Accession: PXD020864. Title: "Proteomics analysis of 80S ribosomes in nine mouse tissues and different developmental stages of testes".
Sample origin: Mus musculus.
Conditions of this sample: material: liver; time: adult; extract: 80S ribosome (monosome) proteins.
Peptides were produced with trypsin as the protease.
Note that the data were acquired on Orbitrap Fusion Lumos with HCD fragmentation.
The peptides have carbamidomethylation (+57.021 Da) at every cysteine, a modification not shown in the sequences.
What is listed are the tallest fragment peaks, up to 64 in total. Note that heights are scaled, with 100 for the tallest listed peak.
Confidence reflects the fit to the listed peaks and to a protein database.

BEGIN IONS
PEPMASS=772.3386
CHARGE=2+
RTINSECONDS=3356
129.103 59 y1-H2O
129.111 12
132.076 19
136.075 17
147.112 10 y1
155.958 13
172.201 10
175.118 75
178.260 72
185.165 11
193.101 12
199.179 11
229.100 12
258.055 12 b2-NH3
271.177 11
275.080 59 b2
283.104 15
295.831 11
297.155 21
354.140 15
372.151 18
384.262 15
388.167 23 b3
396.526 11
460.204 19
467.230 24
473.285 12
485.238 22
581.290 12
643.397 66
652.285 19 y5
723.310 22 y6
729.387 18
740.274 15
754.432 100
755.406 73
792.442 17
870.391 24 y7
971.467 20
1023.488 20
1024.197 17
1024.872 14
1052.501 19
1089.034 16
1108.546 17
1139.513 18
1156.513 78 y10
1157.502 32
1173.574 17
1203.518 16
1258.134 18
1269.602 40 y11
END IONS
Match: NCIGQTFAMNEMK [0.99]
Modified residues: only the fixed ones | Theoretical neutral mass: 1542.6629 Da | Error: -0.2 ppm | Share of listed intensity explained: 26% | Bonds covered: 6 of 12 | Order not shown by the fragments: N1-C2, G4-T6, M9-M12